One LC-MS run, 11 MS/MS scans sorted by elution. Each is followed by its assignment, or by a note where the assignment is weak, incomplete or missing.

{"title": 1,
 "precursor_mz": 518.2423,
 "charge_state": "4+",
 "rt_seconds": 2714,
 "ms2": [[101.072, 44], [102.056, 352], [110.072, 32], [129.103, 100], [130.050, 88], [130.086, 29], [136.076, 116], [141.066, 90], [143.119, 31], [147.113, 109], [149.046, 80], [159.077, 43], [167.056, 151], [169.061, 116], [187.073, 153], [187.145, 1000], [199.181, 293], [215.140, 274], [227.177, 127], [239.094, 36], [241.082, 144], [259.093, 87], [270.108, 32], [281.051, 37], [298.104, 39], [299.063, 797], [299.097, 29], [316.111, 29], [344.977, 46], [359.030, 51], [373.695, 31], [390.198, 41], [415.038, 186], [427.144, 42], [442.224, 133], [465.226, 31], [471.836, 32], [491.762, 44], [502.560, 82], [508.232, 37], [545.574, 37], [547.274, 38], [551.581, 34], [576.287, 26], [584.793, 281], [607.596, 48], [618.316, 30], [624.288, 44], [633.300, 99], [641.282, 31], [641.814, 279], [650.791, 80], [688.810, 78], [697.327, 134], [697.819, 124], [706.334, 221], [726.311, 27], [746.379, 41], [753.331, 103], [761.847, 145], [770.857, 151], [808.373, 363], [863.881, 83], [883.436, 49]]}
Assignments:
101.07 → immonium Q
102.06 → immonium E
110.07 → immonium H
129.10 → y1-H2O
130.09 → y1-NH3
147.11 → y1
159.08 → int EG-CO
169.06 → int EG-H2O
187.07 → int EG
187.15 → a2
215.14 → b2
241.08 → int EE-H2O
259.09 → int EE
373.70 → y6++
390.20 → y10+++
442.22 → y7++
491.76 → y8++
547.27 → y4
576.29 → y10-NH3++
584.79 → y10++
618.32 → y5
633.30 → y11-NH3++
641.28 → b6-H2O
641.81 → y11++
697.33 → y12-H2O++
697.82 → y12-NH3++
706.33 → y12++
746.38 → y6
753.33 → b14-H2O++
761.85 → y13-H2O++
770.86 → y13++
863.88 → y15++
883.44 → y7
Assignment: TLEGEEENGEVHQAREDK
Confidence in the match: confident, 99%
Competing matches: none in contention

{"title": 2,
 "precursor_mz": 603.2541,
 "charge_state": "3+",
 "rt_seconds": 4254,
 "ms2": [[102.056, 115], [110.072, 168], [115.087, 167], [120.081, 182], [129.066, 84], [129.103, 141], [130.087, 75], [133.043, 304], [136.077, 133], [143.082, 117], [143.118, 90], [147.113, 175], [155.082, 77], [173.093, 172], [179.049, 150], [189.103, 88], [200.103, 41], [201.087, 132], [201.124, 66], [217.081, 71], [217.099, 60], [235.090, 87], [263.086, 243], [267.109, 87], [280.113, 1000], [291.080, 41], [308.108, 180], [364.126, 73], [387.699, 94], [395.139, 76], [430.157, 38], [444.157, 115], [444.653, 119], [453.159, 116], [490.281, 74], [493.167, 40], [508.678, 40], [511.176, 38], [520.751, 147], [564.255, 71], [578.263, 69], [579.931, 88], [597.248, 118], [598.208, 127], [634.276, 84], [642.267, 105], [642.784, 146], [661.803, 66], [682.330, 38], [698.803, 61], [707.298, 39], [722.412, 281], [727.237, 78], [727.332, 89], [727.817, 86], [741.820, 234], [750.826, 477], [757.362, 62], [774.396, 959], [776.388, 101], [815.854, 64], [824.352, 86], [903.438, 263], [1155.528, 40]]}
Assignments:
102.06 → immonium E
110.07 → immonium H
120.08 → immonium F
133.04 → a1
179.05 → y1
217.08 → int SE
267.11 → int HE
280.11 → a2
308.11 → b2
387.70 → y6++
395.14 → b3
444.16 → b7-H2O++
444.65 → b7-NH3++
453.16 → b7++
508.68 → b8-H2O++
511.18 → int EEN[Deamidated]H
520.75 → y8++
564.26 → y4
578.26 → y9++
597.25 → prec-H2O+++
634.28 → y10-NH3++
642.78 → y10++
698.80 → y11-NH3++
707.30 → y11++
741.82 → y12-H2O++
750.83 → y12++
757.36 → y6-NH3
774.40 → y6
815.85 → y13-NH3++
824.35 → y13++
903.44 → y7
1155.53 → y9
Assignment: C[Carbamidomethyl]FSEEN[Deamidated]HEPLRTQC[Carbamidomethyl]
Confidence in the match: confident, 99%
Competing matches: none in contention

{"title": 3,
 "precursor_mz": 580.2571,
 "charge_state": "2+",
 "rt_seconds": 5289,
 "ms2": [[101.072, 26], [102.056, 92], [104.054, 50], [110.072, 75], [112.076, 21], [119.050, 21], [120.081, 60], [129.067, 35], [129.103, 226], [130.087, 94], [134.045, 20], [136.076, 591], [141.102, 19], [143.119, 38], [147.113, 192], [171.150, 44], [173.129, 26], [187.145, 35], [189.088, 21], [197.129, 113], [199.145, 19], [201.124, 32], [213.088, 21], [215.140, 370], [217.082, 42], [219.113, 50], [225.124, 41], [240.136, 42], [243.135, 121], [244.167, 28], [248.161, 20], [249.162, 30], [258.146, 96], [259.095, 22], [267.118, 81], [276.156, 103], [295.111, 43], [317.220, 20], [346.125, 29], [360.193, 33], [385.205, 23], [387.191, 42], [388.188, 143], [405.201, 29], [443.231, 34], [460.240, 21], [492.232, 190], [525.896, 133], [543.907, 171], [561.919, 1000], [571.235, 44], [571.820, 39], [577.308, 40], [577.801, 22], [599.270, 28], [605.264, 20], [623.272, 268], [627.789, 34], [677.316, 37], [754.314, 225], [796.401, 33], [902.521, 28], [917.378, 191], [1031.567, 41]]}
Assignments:
102.06 → a1
104.05 → immonium M
129.10 → y1-H2O
130.09 → y1-NH3
136.08 → immonium Y
147.11 → y1
189.09 → int SE-CO
215.14 → a2
217.08 → int SE
225.12 → b2-H2O
243.14 → b2
258.15 → y2-H2O
259.10 → int EE
267.12 → int YM-CO
276.16 → y2
295.11 → int YM
346.13 → int SEE
387.19 → y3-H2O
388.19 → b3-H2O
405.20 → y3
492.23 → y4
605.26 → y5-H2O
623.27 → y5
754.31 → y6
917.38 → y7
Assignment: ELYMMSEEK
Confidence in the match: confident, 99%
Competing matches: none in contention

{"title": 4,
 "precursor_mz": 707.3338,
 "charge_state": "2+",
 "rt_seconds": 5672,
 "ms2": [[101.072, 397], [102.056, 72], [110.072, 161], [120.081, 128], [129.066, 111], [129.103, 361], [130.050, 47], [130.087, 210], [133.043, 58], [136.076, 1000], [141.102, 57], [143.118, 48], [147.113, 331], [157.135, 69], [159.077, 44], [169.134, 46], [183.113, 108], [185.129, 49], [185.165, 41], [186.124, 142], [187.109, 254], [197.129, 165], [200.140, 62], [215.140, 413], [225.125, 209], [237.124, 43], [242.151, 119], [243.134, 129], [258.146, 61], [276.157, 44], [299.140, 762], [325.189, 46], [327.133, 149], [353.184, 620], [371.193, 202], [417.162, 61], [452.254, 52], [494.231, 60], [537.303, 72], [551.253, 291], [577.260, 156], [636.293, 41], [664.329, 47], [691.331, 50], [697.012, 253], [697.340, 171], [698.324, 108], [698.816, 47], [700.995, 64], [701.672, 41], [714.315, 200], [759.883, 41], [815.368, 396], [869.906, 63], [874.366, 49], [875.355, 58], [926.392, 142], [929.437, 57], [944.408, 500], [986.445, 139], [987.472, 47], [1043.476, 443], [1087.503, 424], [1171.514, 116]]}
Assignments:
101.07 → immonium Q
102.06 → a1
129.10 → y1-H2O
130.09 → y1-NH3
136.08 → immonium Y
147.11 → y1
215.14 → a2
225.13 → b2-H2O
242.15 → int LQ
243.13 → b2
258.15 → y2-H2O
276.16 → y2
353.18 → b3-H2O
371.19 → b3
452.25 → b4-H2O
494.23 → y4
551.25 → y5
577.26 → y10-H2O++
698.32 → prec-H2O++
698.82 → prec-NH3++
714.32 → y6
815.37 → y7
926.39 → y8-H2O
944.41 → y8
1043.48 → y9
Assignment: ELQVETYGSMEK
Confidence in the match: confident, 99%
Competing matches: none in contention

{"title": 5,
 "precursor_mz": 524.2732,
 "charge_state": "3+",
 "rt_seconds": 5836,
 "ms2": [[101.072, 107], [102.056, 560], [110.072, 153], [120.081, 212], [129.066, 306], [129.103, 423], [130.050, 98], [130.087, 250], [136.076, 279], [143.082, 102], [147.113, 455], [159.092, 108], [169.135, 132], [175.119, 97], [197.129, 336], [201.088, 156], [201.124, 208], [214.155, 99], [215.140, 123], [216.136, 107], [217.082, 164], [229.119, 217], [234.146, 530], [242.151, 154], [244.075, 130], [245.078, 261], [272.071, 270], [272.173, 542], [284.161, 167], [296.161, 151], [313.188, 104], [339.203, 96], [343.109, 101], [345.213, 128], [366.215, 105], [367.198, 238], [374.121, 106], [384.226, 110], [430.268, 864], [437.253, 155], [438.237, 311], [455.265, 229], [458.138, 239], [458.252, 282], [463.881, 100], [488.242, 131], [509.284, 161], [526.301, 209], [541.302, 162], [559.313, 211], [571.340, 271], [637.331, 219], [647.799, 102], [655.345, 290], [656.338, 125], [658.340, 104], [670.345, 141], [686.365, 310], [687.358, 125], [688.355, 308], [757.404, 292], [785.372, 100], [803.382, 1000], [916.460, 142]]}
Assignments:
101.07 → a1
102.06 → immonium E
129.10 → y1-H2O
130.09 → y1-NH3
143.08 → int AA
147.11 → y1
169.14 → int PV-CO
197.13 → int PV
201.09 → int AE
201.12 → int ID-CO
214.16 → a2
216.14 → y2-H2O
217.08 → int DE-CO
229.12 → int ID
234.15 → y2
242.15 → b2
245.08 → int DE
284.16 → int PVS
296.16 → b3-NH3
313.19 → b3
366.22 → b4-H2O
367.20 → b4-NH3
374.12 → int DEE
384.23 → b4
430.27 → y4
437.25 → b5-H2O
438.24 → b5-NH3
455.27 → b5
526.30 → b6
541.30 → y5-H2O
559.31 → y5
637.33 → b7-H2O
655.35 → b7
670.35 → y6-H2O
688.36 → y6
785.37 → y7-H2O
803.38 → y7
916.46 → y8
Assignment: QLAAAAEIDEEPVSK
Confidence in the match: confident, 99%
Competing matches: none in contention

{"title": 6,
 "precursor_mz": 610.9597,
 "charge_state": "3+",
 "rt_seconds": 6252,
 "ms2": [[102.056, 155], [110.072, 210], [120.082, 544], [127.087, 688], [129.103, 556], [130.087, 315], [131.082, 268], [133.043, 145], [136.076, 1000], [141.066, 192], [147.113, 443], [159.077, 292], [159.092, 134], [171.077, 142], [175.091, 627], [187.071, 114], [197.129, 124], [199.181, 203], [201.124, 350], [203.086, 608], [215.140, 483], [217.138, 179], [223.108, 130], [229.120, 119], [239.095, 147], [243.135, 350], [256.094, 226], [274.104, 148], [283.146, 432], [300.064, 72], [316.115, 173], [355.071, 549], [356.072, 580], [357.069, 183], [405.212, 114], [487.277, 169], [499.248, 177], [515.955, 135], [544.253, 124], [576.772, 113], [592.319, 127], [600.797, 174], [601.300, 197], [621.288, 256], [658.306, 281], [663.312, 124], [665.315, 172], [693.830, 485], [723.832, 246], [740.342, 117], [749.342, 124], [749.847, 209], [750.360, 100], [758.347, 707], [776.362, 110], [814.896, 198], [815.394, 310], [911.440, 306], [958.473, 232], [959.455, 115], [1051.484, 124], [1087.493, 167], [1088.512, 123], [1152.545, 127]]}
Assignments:
102.06 → immonium E
110.07 → immonium H
129.10 → y1-H2O
130.09 → y1-NH3
147.11 → y1
175.09 → a2
203.09 → b2
316.12 → int EGE
405.21 → y4
544.25 → y10++
600.80 → y11++
601.30 → y11++ iso1
621.29 → y6
665.32 → y12++
693.83 → y13++
740.34 → y7-H2O
749.34 → y14-H2O++
749.85 → y14-NH3++
758.35 → y7
814.90 → y15++
815.39 → y15++ iso1
958.47 → y9
1087.49 → y10
Assignment: AMIEGEIESLHSENSGK
Confidence in the match: confident, 99%
Competing matches: none in contention

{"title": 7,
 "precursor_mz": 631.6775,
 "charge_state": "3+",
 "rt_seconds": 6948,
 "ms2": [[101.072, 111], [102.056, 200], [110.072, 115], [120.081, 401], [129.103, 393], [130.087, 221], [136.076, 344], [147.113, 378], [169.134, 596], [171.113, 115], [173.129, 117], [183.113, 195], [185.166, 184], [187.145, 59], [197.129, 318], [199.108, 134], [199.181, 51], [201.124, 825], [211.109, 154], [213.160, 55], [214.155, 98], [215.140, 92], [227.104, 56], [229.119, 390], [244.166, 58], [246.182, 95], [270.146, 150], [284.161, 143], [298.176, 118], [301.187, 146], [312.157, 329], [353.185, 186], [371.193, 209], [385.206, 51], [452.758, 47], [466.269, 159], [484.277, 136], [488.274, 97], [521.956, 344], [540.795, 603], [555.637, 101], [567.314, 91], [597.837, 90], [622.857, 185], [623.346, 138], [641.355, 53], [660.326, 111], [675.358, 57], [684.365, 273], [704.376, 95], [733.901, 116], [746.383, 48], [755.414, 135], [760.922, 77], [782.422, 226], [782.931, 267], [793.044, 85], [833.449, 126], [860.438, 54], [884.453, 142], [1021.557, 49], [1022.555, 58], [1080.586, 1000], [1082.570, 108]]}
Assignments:
102.06 → a1
110.07 → immonium H
201.12 → a2
211.11 → b2-H2O
229.12 → b2
284.16 → int PVS
298.18 → int VTP
312.16 → b3-H2O
371.19 → int PVSS
385.21 → int TPVS
484.28 → int PVSSI
521.96 → y15+++
540.80 → y10++
555.64 → y16+++
675.36 → y13-H2O++
684.37 → y13++
733.90 → y14++
755.41 → y7
782.42 → y15++
782.93 → y15++ iso1
884.45 → y8
1080.59 → y10
Assignment: EVTPVSSIPVETHRALAS
Confidence in the match: probable, 90%
Competing matches: none in contention

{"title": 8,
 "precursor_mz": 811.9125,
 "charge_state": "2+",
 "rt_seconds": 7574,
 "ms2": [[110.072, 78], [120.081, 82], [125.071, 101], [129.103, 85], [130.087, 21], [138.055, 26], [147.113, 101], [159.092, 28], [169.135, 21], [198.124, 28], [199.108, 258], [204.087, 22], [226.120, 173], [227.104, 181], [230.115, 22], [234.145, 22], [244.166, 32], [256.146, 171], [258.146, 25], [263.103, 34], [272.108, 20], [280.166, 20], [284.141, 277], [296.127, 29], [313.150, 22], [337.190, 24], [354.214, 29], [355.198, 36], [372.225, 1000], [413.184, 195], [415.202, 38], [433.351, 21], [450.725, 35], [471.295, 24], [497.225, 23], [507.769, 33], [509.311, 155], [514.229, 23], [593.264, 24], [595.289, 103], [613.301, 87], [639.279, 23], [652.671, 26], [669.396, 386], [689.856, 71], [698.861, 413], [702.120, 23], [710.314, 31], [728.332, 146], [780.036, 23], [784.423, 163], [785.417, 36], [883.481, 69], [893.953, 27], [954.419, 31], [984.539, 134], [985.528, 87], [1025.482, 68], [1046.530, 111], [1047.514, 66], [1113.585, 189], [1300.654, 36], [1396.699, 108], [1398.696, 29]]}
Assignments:
129.10 → y1-H2O
130.09 → y1-NH3
147.11 → y1
159.09 → immonium W
198.12 → int PQ-CO
199.11 → a2
226.12 → int PQ
227.10 → b2
256.15 → int PW-CO
258.15 → y2-NH3
284.14 → int PW
354.21 → y3-H2O
355.20 → y3-NH3
372.23 → y3
413.18 → int EPW
471.30 → y4
514.23 → int PWET
613.30 → int PWETV
639.28 → b5
669.40 → y6
689.86 → y12-H2O++
698.86 → y12++
728.33 → int PWETVD
784.42 → y7
954.42 → b8
984.54 → y9
1113.59 → y10
Assignment: PEPWETVDPTVPQK
Confidence in the match: confident, 99%
Competing matches: none in contention

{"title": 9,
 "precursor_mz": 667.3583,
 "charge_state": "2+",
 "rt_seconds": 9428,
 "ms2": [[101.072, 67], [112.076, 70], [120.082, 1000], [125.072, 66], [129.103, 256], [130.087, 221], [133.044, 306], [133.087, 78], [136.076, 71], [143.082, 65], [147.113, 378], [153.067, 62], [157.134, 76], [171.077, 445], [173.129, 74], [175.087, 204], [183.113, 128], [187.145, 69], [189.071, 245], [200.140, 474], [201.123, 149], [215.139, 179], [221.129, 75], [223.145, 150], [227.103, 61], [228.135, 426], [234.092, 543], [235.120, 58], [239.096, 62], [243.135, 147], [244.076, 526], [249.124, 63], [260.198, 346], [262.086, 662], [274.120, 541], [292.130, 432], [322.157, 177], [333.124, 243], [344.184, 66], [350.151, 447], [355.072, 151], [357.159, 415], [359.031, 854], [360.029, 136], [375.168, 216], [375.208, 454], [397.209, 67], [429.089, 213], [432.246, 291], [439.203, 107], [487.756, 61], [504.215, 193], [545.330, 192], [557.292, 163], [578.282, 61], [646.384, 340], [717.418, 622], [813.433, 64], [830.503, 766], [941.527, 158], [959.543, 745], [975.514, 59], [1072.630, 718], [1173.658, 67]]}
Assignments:
129.10 → y1-H2O
130.09 → y1-NH3
133.04 → a1
147.11 → y1
187.15 → int TL-CO
215.14 → int TL
234.09 → a2
243.14 → int LE
244.08 → b2-H2O
260.20 → y2
262.09 → b2
344.18 → int TLE
357.16 → b3-H2O
375.17 → b3
432.25 → y4
504.22 → b4
545.33 → y5
646.38 → y6
717.42 → y7
830.50 → y8
941.53 → y9-H2O
959.54 → y9
1072.63 → y10
Assignment: C[Carbamidomethyl]TLELATLGDLK
Confidence in the match: confident, 99%
Competing matches: none in contention

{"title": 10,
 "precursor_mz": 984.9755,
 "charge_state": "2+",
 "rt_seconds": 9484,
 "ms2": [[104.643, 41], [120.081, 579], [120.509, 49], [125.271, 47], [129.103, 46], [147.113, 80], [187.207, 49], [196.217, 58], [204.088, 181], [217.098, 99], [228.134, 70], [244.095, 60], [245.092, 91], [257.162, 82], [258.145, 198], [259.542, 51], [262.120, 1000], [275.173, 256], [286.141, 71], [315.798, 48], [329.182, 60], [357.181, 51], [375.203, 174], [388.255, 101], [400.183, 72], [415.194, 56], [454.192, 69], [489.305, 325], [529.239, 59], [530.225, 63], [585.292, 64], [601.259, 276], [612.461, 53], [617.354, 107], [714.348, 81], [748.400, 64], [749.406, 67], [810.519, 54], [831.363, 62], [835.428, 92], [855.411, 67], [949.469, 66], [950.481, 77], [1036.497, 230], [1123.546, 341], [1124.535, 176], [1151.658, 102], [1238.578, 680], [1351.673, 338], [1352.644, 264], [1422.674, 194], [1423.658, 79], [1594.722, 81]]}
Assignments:
120.08 → immonium F
129.10 → y1-H2O
147.11 → y1
228.13 → int NL
244.10 → int GDA
245.09 → b2-NH3
257.16 → y2-H2O
258.15 → y2-NH3
262.12 → b2
275.17 → y2
286.14 → int LGD
375.20 → b3
388.26 → y3
400.18 → int NLGD
415.19 → b4-NH3
489.31 → y4
529.24 → b5-H2O
530.23 → b5-NH3
601.26 → b6-NH3
617.35 → y5
714.35 → b7-NH3
748.40 → y6
835.43 → y7
949.47 → y8
950.48 → y8 iso1
1036.50 → y9
1123.55 → y10
1238.58 → y11
1351.67 → y12
1422.67 → y13
1594.72 → y15
Assignment: FNLGDALDSSNSMQTIQK
Confidence in the match: confident, 99%
Competing matches: none in contention

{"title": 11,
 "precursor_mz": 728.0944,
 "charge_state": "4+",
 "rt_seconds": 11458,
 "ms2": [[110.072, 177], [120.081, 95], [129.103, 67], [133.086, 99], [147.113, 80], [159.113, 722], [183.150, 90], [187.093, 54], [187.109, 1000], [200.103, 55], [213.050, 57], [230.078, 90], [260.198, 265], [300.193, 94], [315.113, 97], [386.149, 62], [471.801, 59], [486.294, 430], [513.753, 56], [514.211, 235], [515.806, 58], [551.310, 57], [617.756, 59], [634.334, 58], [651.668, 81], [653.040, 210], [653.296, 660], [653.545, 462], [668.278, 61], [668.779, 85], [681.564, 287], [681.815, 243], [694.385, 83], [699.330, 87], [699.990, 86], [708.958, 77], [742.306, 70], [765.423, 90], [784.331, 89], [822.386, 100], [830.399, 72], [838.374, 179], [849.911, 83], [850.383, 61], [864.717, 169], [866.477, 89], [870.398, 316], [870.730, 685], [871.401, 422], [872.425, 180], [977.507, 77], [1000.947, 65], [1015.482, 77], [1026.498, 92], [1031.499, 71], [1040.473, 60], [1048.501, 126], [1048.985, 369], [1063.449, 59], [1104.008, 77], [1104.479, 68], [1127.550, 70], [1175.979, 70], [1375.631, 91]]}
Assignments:
110.07 → immonium H
120.08 → immonium F
129.10 → y1-H2O
147.11 → y1
159.11 → a2
187.11 → b2
200.10 → int AQ
260.20 → y2
300.19 → b3
315.11 → int PGC[Carbamidomethyl]
386.15 → int PGC[Carbamidomethyl]A
486.29 → y4
513.75 → y9++
514.21 → int PGC[Carbamidomethyl]AQ
653.30 → y23++++
653.55 → y23++++ iso1
681.56 → y24++++
681.82 → y24++++ iso1
694.39 → y6
765.42 → y7
838.37 → y22+++
849.91 → y15++
866.48 → y8
870.73 → y23+++
1026.50 → y9
1040.47 → y18-NH3++
1048.99 → y18++
1104.01 → y19-H2O++
1104.48 → y19-NH3++
1127.55 → y10
Assignment: SVLPGC[Carbamidomethyl]AQPWN[Deamidated]HGETFTC[Carbamidomethyl]TAAHPELK
Confidence in the match: likely, 75%
Competing matches: SVLPGC[Carbamidomethyl]AQ[Deamidated]PWNHGETFTC[Carbamidomethyl]TAAHPELK - unlikely, 10%; SVLPGC[Carbamidomethyl]AQPWNHGETFTC[Carbamidomethyl]TAAHPELK via the M+1 peak - unlikely, 10%

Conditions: Sample organism: Homo sapiens. The sample: material: colorectal tissue, microdissected cells (FFPE); clinical group: adenoma. Dissociation method: HCD.